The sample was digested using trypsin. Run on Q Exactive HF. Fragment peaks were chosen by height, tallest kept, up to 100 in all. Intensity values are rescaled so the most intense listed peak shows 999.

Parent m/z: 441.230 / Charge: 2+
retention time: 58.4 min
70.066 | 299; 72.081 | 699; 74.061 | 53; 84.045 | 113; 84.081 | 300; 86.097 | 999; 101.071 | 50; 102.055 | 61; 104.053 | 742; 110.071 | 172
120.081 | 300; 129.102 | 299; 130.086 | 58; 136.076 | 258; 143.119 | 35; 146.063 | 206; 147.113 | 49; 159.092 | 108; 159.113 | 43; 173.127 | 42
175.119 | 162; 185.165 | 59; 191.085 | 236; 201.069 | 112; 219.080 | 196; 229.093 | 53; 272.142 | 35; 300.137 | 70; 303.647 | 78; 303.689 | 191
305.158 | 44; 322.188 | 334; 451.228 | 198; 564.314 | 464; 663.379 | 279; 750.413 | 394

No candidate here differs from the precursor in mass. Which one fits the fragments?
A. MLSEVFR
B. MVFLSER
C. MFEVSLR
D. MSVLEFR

MSVLEFR, listed as D. Per candidate, the matched b and y ions number 3 for A, 2 for B, 2 for C and 7 for D.

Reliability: secure, 99%
What each peak is:
* 72.081 = imm(V)
* 84.045 = imm(E-18)
* 86.097 = imm(L/I)
* 102.055 = imm(E)
* 104.053 = imm(M)
* 120.081 = imm(F)
* 175.119 = y(1)
* 191.085 = a(2)
* 201.069 = b(2)-18
* 219.080 = b(2)
* 300.137 = b(3)-18
* 305.158 = y(2)-17
* 322.188 = y(2)
* 451.228 = y(3)
* 564.314 = y(4)
* 663.379 = y(5)
* 750.413 = y(6)